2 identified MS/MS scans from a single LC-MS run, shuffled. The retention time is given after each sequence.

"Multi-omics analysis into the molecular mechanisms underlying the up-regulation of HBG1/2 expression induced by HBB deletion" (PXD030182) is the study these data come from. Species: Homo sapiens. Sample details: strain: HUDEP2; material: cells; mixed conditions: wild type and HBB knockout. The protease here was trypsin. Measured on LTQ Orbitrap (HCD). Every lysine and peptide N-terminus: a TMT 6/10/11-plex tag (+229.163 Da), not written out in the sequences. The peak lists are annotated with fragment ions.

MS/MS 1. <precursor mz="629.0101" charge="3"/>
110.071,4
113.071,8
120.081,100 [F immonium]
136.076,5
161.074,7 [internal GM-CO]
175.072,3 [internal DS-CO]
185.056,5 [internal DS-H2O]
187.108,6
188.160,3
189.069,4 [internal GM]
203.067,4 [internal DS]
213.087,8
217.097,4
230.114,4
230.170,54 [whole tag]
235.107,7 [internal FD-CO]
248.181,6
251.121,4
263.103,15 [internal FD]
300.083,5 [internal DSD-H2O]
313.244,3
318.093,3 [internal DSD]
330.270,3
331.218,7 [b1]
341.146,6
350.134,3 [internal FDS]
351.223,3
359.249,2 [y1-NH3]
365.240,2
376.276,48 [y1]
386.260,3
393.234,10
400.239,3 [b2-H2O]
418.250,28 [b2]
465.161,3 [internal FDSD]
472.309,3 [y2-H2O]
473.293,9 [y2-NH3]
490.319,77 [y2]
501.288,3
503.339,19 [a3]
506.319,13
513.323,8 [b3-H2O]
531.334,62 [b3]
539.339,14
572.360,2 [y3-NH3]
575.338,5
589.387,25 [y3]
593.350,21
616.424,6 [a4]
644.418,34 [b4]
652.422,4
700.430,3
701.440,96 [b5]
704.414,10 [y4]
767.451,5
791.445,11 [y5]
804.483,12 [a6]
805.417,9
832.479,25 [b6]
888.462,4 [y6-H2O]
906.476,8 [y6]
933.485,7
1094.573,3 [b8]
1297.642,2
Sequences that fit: {"TSLIGMFDSDVNK": "99%"}
Probable second peptide in the scan: YISPDQLADLYK [z=3] - 506.319 -> b2, 539.339 -> y2, 593.350 -> b3, 652.422 -> y3, 767.451 -> y4, 933.485 -> b6
Recorded at 107.9 min

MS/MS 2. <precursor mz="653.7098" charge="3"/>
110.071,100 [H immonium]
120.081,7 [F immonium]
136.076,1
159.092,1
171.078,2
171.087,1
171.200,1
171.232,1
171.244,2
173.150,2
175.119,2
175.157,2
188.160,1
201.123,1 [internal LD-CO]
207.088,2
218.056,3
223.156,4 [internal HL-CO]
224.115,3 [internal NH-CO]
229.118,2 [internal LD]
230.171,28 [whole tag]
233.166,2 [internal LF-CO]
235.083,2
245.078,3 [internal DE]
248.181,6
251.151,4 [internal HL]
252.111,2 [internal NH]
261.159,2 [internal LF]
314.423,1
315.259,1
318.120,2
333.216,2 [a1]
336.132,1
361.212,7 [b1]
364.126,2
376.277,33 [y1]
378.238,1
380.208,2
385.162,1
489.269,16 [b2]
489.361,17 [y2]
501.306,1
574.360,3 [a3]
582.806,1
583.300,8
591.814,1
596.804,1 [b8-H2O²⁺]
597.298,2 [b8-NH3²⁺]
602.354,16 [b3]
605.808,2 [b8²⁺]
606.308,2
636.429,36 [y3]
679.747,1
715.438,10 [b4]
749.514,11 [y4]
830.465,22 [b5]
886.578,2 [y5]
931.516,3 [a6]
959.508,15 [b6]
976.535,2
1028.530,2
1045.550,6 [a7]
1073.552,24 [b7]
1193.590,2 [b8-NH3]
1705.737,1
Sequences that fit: {"MQLLDENHLFIK": "99%"}
Recorded at 103.7 min